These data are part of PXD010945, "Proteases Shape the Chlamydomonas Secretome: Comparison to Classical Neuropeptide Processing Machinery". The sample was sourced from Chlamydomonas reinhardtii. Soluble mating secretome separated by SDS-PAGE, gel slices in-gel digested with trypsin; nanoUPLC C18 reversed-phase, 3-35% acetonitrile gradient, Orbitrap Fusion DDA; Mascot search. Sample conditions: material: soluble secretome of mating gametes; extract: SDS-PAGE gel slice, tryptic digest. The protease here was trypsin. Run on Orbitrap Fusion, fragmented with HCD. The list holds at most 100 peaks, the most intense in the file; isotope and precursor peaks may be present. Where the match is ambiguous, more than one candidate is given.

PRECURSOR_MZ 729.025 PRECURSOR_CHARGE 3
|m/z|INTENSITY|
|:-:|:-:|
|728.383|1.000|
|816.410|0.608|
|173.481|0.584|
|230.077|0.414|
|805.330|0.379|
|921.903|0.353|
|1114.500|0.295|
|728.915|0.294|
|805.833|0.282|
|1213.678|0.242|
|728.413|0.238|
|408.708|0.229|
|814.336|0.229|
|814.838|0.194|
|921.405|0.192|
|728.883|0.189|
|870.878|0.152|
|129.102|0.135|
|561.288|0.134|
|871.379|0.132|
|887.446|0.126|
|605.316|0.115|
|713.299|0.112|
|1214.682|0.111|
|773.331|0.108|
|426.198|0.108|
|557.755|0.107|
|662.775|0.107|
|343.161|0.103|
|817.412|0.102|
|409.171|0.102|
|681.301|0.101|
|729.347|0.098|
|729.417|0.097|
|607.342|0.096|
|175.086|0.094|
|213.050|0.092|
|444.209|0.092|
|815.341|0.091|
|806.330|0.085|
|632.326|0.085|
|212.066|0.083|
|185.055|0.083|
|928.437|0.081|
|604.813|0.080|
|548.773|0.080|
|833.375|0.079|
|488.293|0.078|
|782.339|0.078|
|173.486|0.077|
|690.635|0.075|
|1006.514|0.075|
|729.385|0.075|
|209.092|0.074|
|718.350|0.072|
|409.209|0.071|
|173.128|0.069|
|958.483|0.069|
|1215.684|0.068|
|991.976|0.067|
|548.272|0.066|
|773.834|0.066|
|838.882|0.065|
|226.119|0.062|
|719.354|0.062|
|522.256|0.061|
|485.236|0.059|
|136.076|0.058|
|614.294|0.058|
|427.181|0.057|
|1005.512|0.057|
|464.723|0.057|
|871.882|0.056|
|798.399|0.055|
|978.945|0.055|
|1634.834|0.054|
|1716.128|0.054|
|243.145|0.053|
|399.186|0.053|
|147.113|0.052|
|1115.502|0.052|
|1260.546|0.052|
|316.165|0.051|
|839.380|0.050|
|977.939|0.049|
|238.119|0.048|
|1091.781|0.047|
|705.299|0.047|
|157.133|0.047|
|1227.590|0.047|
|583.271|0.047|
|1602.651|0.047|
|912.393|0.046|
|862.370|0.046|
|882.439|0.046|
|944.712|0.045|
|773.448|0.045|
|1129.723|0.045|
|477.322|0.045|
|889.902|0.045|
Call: IGEGQTENVGELAAPSAPTESK (0.90)
PTMs: none
Elemental formula: C91H149N25O37
Calculated mass: 2184.0546 Da
Share of listed intensity explained: 18%
Backbone bonds with an ion: 9 of 21
Species: Chlamydomonas reinhardtii
Order not shown by the fragments: I1-Q5, T6-V9, G10-E11, P15-S16, P18-S21
Explained peaks:
  129.102 y1-H2O
  147.113 y1
  408.708 y8++
  409.209 y8++ iso1
  485.236 b5
  561.288 y5
  632.326 y6
  798.399 y8-H2O
  816.410 y8
  817.412 y8 iso1
  887.446 y9
  928.437 b9
  958.483 y10
  1114.500 b11
  1115.502 b11 iso1
  1227.590 b12